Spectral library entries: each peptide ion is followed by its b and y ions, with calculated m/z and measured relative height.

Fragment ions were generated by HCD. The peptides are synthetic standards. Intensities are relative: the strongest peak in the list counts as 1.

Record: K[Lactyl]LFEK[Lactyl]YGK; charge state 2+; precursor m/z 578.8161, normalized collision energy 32
147.113: 0.25 [y1]
204.134: 0.25 [y2]
284.160: 0.02 [y4^2]
314.207: 0.30 [b2]
367.198: 0.39 [y3]
395.721: 0.01 [b5^2]
422.216: 0.04 [y6^2]
461.276: 0.14 [b3]
567.314: 0.27 [y4]
590.318: 0.08 [b4]
696.356: 0.20 [y5]
790.435: 0.03 [b5]
843.425: 1.00 [y6]
953.498: 0.01 [b6]
956.509: 0.24 [y7]
1010.519: 0.01 [b7]

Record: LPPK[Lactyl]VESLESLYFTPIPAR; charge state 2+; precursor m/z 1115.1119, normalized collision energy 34
175.119: 0.14 [y1]
211.144: 0.23 [b2]
308.197: 0.03 [b3]
343.209: 0.20 [y3]
456.293: 0.02 [y4]
508.313: 0.14 [b4]
553.346: 0.28 [y5]
607.381: 0.10 [b5]
654.393: 0.15 [y6]
736.424: 0.03 [b6]
801.462: 0.13 [y7]
823.456: 0.06 [b7]
936.540: 0.02 [b8]
964.525: 0.23 [y8]
1010.044: 0.05 [y17^2]
1058.570: 1.00 [y18^2]
1065.583: 0.02 [b9]
1077.609: 0.11 [y9]
1152.615: 0.03 [b10]
1164.641: 0.26 [y10]
1293.684: 0.28 [y11]
1406.768: 0.13 [y12]
1493.800: 0.32 [y13]
1622.842: 0.45 [y14]
1721.911: 0.27 [y15]
1773.931: 0.02 [b15]
1922.027: 0.06 [y16]

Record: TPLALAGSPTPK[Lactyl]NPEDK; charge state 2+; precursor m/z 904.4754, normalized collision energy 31
147.113: 0.56 [y1]
199.108: 0.39 [b2]
262.140: 0.20 [y2]
312.192: 0.63 [b3]
383.229: 0.85 [b4]
488.235: 0.83 [y4]
496.313: 0.67 [b5]
549.277: 0.22 [y9^2]
567.350: 0.20 [b6]
602.278: 0.56 [y5]
624.372: 0.20 [b7]
711.404: 0.39 [b8]
802.394: 0.09 [y6]
805.425: 0.07 [y15^2]
853.952: 0.02 [y16^2]
899.447: 0.54 [y7]
1006.557: 0.04 [b11]
1097.547: 1.00 [y9]
1184.579: 0.27 [y10]
1241.601: 0.85 [y11]
1312.638: 0.54 [y12]
1425.722: 0.18 [y13]
1496.759: 0.27 [y14]
1546.811: 0.04 [b15]
1609.843: 0.04 [y15]

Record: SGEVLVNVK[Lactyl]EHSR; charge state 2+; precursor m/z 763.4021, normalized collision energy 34
145.061: 0.16 [b2]
175.119: 0.08 [y1]
262.151: 0.08 [y2]
274.103: 0.87 [b3]
373.172: 0.43 [b4]
399.210: 0.17 [y3]
471.244: 0.04 [y7^2]
486.256: 0.24 [b5]
520.778: 0.05 [y8^2]
528.253: 0.16 [y4]
577.320: 0.06 [y9^2]
585.324: 0.04 [b6]
626.854: 0.04 [y10^2]
728.369: 0.36 [y5]
798.436: 0.02 [b8]
827.437: 0.24 [y6]
941.480: 1.00 [y7]
1040.548: 0.86 [y8]
1153.632: 0.59 [y9]
1252.701: 0.10 [y10]

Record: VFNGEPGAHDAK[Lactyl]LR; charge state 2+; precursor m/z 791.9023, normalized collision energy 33
175.119: 0.13 [y1]
247.144: 0.08 [b2]
361.187: 0.02 [b3]
418.208: 0.06 [b4]
441.743: 0.02 [y7^2]
470.254: 0.04 [y8^2]
488.319: 0.03 [y3]
518.780: 0.54 [y9^2]
559.356: 0.14 [y4]
668.834: 0.03 [y12^2]
674.383: 0.08 [y5]
742.368: 0.03 [y13^2]
811.442: 0.09 [y6]
882.479: 0.05 [y7]
939.501: 0.10 [y8]
1036.553: 1.00 [y9]
1165.596: 0.03 [y10]
1222.617: 0.12 [y11]
1336.660: 0.09 [y12]

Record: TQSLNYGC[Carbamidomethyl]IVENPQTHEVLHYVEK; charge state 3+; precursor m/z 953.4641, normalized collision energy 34
147.113: 0.31 [y1]
230.114: 1.00 [b2]
276.155: 0.14 [y2]
317.146: 0.60 [b3]
375.224: 0.32 [y3]
538.287: 0.29 [y4]
675.346: 0.36 [y5]
740.383: 0.35 [y12^2]
788.430: 0.16 [y6]
797.405: 0.20 [y13^2]
887.499: 0.16 [y7]
911.460: 0.21 [y15^2]
1016.541: 0.15 [y8]
1076.528: 0.19 [y18^2]
1153.600: 0.36 [y9]
1158.060: 0.15 [y19^2]
1479.759: 0.78 [y12]
1593.802: 0.24 [y13]
1722.845: 0.20 [y14]